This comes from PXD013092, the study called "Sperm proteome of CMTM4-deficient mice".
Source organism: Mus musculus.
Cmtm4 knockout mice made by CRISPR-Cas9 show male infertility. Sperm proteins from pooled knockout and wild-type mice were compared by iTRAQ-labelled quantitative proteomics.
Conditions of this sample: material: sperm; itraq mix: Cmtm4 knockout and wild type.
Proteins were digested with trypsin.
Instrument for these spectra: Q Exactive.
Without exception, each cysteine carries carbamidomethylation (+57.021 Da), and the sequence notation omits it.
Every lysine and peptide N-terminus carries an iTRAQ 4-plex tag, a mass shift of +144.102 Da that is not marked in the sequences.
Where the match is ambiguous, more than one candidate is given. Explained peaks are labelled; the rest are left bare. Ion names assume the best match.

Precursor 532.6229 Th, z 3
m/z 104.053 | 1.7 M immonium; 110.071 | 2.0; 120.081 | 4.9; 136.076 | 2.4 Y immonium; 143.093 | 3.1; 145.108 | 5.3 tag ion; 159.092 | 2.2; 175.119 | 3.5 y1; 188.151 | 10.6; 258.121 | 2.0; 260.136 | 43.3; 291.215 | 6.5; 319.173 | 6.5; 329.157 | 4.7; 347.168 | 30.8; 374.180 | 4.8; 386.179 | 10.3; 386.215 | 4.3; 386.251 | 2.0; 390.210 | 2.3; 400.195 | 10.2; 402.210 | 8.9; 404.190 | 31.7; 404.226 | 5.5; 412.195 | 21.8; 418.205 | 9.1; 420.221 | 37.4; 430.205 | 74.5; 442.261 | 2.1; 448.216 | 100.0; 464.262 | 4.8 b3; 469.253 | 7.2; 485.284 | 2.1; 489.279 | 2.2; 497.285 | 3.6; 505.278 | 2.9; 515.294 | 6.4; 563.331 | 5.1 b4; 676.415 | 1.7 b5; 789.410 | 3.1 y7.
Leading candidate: GVYVLMSGLDLER (good)
Modifications: only the fixed ones
Calculated mass: 1594.8511 Da
Error: -2.6 ppm
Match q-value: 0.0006
Source protein: Isovaleryl-CoA dehydrogenase, mitochondrial (Ivd, Q9JHI5)
Precursor neutral mass: 1594.847 Da
Order not fixed by the main ion series: G1-Y3, S7-E12